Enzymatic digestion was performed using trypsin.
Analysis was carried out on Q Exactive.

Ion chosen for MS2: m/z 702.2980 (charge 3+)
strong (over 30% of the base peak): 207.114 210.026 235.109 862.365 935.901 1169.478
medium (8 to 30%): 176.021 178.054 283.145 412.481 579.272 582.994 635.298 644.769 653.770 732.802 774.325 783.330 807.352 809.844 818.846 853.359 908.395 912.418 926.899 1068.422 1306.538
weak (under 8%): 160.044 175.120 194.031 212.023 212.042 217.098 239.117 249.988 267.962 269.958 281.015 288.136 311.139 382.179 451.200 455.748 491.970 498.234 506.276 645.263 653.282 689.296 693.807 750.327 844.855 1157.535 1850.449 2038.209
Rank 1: AYFSATSAHTC[Carbamidomethyl]TGDGGGM[Oxidation]AAR
P(correct): 85%
Modifications: carbamidomethylation on C11 and oxidation on M18; Chemical formula: C85H129N27O32S2; Monoisotopic mass: 2103.8738 Da; Mass error: -0.8 ppm; Stretches of unproven order: A1-Y2, G15-A20
Peak annotations:
y1	175.120
y7	635.298
y8	750.327
y9	807.352
y10	908.395
y11	1068.422
y12	1169.478
y13	1306.538
y13²⁺	653.770
y14²⁺	689.296
y15²⁺	732.802
y16²⁺	783.330
y17²⁺	818.846
y18²⁺	862.365
y19²⁺	935.901
b2	235.109
b3	382.179
y13-H2O²⁺	644.769
y13-NH3²⁺	645.263
y16-H2O²⁺	774.325
y17-H2O²⁺	809.844
y18-H2O²⁺	853.359
y19-H2O²⁺	926.899
b2-H2O	217.098
b4-H2O	451.200
a2	207.114
int HT	239.117
int YF-CO	283.145
int YF	311.139